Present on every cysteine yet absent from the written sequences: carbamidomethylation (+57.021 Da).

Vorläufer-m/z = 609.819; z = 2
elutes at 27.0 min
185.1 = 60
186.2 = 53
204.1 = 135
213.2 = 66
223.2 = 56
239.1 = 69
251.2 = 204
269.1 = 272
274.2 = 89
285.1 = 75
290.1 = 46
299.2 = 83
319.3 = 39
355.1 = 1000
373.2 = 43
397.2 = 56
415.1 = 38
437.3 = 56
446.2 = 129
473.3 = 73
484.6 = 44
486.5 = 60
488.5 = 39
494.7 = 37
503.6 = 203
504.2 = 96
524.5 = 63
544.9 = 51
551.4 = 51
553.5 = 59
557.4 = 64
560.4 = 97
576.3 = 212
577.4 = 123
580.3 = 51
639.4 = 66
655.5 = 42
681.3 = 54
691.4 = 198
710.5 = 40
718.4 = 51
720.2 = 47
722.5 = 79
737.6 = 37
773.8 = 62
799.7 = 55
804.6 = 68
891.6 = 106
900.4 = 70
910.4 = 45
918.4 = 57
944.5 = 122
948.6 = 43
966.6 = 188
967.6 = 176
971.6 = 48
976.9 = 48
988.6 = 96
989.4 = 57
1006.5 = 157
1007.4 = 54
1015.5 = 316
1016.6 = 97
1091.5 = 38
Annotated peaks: b(9)+ at 1015.5, y(5)+ at 576.3, y(9)++ at 503.6, y(6)+ at 691.4, y(9)+ at 1006.5, y(2)+ at 204.1, y(8)++ at 446.2, y(8)+ at 891.6, y(10)++ at 560.4, b(9)+ isotope at 1016.6, y(9)-H2O+ at 988.6, b(8)+ at 900.4, y(7)+ at 804.6, b(2)+ at 213.2, a(2)+ at 185.1, b(4)-H2O+ at 397.2, y(9)+ isotope at 1007.4, y(3)+ at 319.3, b(4)+ at 415.1
Matches:
1. VLDSLDRTN[Deamidated]GK (0.99)
Elemental formula: C50H87N15O20
Theoretical neutral mass: 1217.6252 Da
Intensity explained: 34%
Cleavages seen: 8 of 10
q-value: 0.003
Observed mass: 1217.623 Da
Order not fixed by the main ion series: R7-T8, G10-K11

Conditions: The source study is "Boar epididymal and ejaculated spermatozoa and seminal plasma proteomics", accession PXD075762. The sample was taken from Sus scrofa domesticus. Experimental condition: strain: Pietrain; material: epididymal spermatozoa; health: mature fertile; fraction: gel band 16; extract: SDS extraction, SDS-PAGE in-gel tryptic digest. Enzyme: trypsin. Note that the data were acquired on LTQ Orbitrap Velos with CID fragmentation. Fragment tolerance: 0.5 m/z.